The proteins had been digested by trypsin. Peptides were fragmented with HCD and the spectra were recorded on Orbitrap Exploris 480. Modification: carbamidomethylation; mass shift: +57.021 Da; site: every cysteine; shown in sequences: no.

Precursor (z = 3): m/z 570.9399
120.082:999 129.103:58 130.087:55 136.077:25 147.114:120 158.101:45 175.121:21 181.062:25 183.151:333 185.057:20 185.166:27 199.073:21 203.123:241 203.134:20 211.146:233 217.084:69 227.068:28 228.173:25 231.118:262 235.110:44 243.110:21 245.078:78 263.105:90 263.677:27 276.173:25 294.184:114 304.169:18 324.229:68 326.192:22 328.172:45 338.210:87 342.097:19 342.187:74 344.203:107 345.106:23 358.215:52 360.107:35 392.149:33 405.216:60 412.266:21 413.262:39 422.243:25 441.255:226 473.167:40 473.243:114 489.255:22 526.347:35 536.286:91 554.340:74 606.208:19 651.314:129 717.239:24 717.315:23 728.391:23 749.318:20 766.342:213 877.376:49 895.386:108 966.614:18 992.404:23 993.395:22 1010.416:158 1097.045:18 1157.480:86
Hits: {"MVLPIFDEDDNQFK": 0.99}
Molecular formula: C77H115N17O25S; Calculated mass: 1709.7971 Da; Precursor error: +0.5 ppm; Matched intensity: 88%; Cleavages seen: 12 of 13; Measured neutral mass: 1709.798 Da; Order not fixed by the main ion series: M1-V2
Marked peaks: 120.08 (immonium F), 183.15 (internal LP-CO), 231.12 (b2), 203.12 (a2), 211.15 (internal LP), 441.26 (b4), 766.34 (y6), 1010.42 (y8), 651.31 (y5), 147.11 (y1), 473.24 (internal PIFD), 294.18 (y2), 895.39 (y7), 344.20 (b3), 536.29 (y4), 263.11 (internal FD), 1157.48 (y9), 245.08 (internal DE), 554.34 (b5), 217.08 (internal DE-CO), 324.23 (internal LPI), 405.22 (y3-NH3), 129.10 (y1-H2O), 130.09 (y1-NH3), 358.22 (internal PIF), 877.38 (y7-H2O), 235.11 (internal FD-CO), 473.17 (internal DDNQ), 413.26 (a4), 360.11 (internal DED), 526.35 (a5), 392.15 (internal FDE), 227.07 (internal DE-H2O), 422.24 (y3), 276.17 (y2-H2O), 345.11 (internal DDN), 717.32 (internal PIFDED), 992.40 (y8-H2O), 326.19 (b3-H2O), 993.40 (y8-NH3), 243.11 (internal NQ), 749.32 (y6-NH3), 342.10 (internal DED-H2O)